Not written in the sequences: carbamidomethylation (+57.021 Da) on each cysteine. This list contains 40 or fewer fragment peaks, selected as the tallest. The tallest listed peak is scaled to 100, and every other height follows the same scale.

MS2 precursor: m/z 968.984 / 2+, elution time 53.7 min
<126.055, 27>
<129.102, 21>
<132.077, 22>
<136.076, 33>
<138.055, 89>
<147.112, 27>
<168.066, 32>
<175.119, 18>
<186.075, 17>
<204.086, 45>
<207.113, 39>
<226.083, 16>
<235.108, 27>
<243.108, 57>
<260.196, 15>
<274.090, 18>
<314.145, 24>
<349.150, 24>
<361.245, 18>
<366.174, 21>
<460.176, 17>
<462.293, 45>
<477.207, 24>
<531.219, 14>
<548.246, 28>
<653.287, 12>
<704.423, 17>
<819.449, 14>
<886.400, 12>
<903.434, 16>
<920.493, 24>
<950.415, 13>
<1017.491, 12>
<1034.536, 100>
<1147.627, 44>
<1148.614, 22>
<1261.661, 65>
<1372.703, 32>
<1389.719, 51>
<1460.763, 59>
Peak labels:
1034.536 → y9
1261.661 → y11
1460.763 → y13
243.108 → NQ internal
1389.719 → y12
462.293 → y4
1147.627 → y10
207.113 → a2
136.076 → imm(Y)
1372.703 → y12-NH3
548.246 → b5
235.108 → b2
147.112 → y1
314.145 → NQA internal
349.150 → b3
920.493 → y8
477.207 → b4
129.102 → y1-H2O
361.245 → y3
460.176 → b4-NH3
704.423 → y6
903.434 → b8
260.196 → y2
531.219 → b5-NH3
819.449 → y7
886.400 → b8-NH3
Candidate: AYNQAQNINTDEITTLK - 99%
Modifications: none
Matched intensity: 70%
Bonds covered: 14 of 16
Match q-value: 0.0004
From protein: Apolipoprotein A-I (LOC127362115, A0A8P4GDQ8)
Location: 219-235
Protein's organism: Dicentrarchus labrax
Peptide ends: one end was not made by the enzyme
Order taken from the database: A1-Y2, E12-I13

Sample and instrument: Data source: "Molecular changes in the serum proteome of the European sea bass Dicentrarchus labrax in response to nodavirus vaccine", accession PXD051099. The origin of the sample is Dicentrarchus labrax. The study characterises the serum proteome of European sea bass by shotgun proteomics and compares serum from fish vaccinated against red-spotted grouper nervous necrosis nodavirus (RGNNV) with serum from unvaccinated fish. enzyme=trypsin. The mass spectrometer used for acquisition was Orbitrap Exploris 480.